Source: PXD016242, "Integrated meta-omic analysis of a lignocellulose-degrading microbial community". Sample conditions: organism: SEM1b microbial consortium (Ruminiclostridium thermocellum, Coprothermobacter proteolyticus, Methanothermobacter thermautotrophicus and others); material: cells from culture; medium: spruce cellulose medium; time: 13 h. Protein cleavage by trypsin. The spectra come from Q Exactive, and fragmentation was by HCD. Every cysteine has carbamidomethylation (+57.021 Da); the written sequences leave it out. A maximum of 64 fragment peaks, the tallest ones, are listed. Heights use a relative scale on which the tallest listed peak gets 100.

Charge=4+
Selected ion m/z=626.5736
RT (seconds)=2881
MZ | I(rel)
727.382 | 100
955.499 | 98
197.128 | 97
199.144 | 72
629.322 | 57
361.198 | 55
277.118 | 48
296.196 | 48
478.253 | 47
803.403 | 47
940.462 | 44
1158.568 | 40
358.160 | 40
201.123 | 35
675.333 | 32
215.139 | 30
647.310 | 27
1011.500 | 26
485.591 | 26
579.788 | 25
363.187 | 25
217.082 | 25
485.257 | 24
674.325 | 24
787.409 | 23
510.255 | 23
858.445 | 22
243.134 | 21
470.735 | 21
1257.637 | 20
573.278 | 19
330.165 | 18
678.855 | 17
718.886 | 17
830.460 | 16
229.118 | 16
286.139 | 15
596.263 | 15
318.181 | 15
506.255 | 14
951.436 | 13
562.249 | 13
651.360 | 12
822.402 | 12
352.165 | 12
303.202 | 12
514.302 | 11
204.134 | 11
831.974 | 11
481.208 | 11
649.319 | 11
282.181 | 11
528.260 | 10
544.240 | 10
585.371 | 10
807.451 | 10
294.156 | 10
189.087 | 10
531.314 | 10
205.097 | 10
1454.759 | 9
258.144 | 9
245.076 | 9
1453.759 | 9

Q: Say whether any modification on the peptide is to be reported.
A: No modification to report.

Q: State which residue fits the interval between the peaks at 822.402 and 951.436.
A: A gap of 129.034 fits glutamate (E), residue mass 129.043.

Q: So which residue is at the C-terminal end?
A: Lysine, i.e. K.

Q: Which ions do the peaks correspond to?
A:
189.087 internal-SE-CO
197.128 internal-VP
199.144 internal-VV
201.123 internal-DI-CO
205.097 internal-GF
215.139 a(2)+
217.082 internal-SE
229.118 internal-DI
243.134 b(2)+
245.076 internal-ED
258.144 y(2)-H2O+
277.118 internal-FE
286.139 internal-DIG
294.156 internal-HGV
296.196 internal-VPV
318.181 internal-IGF
330.165 a(3)+
352.165 internal-GFF
358.160 b(3)+
363.187 y(3)+
470.735 y(8)++
481.208 internal-GFFE
485.257 y(13)+++
485.591 y(13)+++ isotope
506.255 y(9)++
510.255 y(4)+
514.302 internal-PVVFA
528.260 b(5)+
579.788 y(10)++
629.322 y(11)++
647.310 y(5)+
651.360 internal-PVVFAH
675.333 b(6)+
678.855 y(12)++
727.382 y(13)++
803.403 y(7)+
822.402 b(7)+
940.462 y(8)+
951.436 b(8)+
1011.500 y(9)+
1158.568 y(10)+
1257.637 y(11)+
1453.759 y(13)+
1454.759 y(13)+ isotope

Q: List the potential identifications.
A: LEDIGFFEVPVVFAHGVHFSEK
Assignment confidence: confident, 99%